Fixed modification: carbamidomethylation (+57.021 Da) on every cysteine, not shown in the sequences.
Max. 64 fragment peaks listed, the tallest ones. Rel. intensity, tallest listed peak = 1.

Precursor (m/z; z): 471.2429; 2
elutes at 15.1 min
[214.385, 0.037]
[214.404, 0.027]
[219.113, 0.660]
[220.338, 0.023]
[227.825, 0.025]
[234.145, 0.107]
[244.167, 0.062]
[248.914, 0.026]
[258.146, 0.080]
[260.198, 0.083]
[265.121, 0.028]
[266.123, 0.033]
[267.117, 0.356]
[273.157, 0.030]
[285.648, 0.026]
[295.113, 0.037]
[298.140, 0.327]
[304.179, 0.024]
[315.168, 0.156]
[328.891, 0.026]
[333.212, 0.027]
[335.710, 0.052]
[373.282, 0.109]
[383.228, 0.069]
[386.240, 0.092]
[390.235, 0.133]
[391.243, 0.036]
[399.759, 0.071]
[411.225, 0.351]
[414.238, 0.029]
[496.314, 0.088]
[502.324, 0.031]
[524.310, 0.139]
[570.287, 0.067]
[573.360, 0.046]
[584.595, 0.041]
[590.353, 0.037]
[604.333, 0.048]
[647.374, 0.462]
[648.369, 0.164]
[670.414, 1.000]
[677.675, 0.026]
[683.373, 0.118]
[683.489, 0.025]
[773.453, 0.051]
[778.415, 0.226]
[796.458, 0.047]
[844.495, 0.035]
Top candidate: YMGK(lac)GVSK
Match confidence: 90%
Modified residues: lactylation on K4; Calculated mass: 940.4688 Da; Backbone bonds with an ion: 6 of 7; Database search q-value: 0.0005; Protein match: Alpha-enolase (ENO1, P06733); Protein positions: 57-64; Species: Homo sapiens; Neutral mass: 940.471 Da; Stretches of unproven order: S7-K8
Fragment matches: y6+ at 647.374, a2+ at 267.117, y7+ at 778.415, int. GK(lac)G at 315.168, y4+ at 390.235, y2+ at 234.145, b2+ at 295.113, y5+ at 590.353, int. GK(lac)GV at 414.238, y3+ at 333.212

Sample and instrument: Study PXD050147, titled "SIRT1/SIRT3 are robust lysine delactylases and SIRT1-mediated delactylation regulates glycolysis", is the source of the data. Source species: Homo sapiens. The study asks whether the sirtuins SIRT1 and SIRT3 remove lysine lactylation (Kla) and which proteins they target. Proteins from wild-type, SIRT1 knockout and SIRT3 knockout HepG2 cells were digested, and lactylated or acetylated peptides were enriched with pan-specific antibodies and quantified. The sample: strain: HepG2; material: cells; health: hepatoblastoma; genotype: SIRT1 knockout; extract: lysine lactylation peptide enrichment (pan anti-Kla). Digest: trypsin. Instrument: Q Exactive HF (fragmentation by HCD).